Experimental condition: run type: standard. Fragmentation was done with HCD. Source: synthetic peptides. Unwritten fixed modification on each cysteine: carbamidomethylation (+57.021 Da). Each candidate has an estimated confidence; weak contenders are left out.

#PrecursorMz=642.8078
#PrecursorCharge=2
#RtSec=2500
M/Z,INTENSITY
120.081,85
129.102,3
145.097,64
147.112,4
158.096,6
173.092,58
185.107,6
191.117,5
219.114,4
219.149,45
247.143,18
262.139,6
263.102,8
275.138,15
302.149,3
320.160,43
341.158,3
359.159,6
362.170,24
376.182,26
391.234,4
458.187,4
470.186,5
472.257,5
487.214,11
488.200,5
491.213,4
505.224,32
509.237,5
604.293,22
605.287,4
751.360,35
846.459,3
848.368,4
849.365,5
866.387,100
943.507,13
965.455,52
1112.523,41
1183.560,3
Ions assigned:
y1 147.112
y2 262.139
y3 376.182
y4 505.224
y5 604.293
y6 751.360
y7 866.387
y8 965.455
y9 1112.523
y10 1183.560
b2 173.092
b3 320.160
y1-18 129.102
y3-17 359.159
y4-18 487.214
y4-17 488.200
y7-18 848.368
y7-17 849.365
b3-18 302.149
a2 145.097
int AF-28 191.117
int AF 219.114
int FV-28 219.149
int FV 247.143
int DF 263.102
int FVD 362.170
int VEND 458.187
int DFVE 491.213
int FVDF 509.237
imm. F 120.081
Assignment: TAFVDFVENDK
Probability correct: 0.99
Formula: C58H85N13O20; Monoisotopic mass: 1283.6034 Da; Explained intensity: 92%; Observed mass: 1283.601 Da